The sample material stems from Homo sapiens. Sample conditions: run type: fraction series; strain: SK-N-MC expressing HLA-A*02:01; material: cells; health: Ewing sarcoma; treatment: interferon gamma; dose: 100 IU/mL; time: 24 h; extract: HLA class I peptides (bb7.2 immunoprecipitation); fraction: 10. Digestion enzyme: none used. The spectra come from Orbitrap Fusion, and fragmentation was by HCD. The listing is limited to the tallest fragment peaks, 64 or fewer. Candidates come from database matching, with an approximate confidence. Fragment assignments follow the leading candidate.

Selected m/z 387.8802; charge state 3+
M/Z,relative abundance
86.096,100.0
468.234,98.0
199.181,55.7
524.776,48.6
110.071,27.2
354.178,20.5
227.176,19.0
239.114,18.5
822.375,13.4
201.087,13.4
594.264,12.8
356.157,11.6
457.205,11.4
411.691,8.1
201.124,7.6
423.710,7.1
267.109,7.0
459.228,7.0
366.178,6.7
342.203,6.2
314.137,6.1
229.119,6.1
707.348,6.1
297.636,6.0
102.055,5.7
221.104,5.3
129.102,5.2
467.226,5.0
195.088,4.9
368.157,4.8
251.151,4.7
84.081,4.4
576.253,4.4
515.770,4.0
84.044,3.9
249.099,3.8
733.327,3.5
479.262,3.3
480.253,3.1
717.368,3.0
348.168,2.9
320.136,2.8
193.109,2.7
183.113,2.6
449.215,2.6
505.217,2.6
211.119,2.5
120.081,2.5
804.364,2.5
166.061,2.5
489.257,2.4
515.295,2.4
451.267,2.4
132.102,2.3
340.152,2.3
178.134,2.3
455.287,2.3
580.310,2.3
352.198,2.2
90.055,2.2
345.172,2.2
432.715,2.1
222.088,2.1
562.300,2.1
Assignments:
84.044,E-H2O immonium
86.096,L/I immonium
90.055,y1
102.055,E immonium
110.071,H immonium
199.181,a2
201.087,y2-H2O
201.124,internal LD-CO
211.119,internal HT-CO
221.104,internal HT-H2O
227.176,b2
229.119,internal LD
239.114,internal HT
249.099,internal HE-H2O
251.151,internal IH
267.109,internal HE
297.636,y5^2+
342.203,internal LLD
345.172,y6-H2O^2+
352.198,internal IHT
354.178,y6^2+
356.157,y3
366.178,internal DIH
368.157,internal THE
411.691,y7^2+
455.287,b4
457.205,y4
459.228,y8-H2O^2+
467.226,internal DIHT
468.234,y8^2+
479.262,internal LDIH
489.257,internal IHTH
505.217,internal HTHE
515.770,y9-H2O^2+
524.776,y9^2+
576.253,y5-H2O
594.264,y5
707.348,y6
804.364,y7-H2O
822.375,y7
What it could be:
1. LLLDIHTHEA (99%)
Modifications: none | Elemental formula: C52H84N14O16 | Share of listed intensity explained: 88% | Bonds covered: 8 of 9 | Precursor neutral mass: 1160.619 Da | Residues whose order the peaks leave open: H8-E9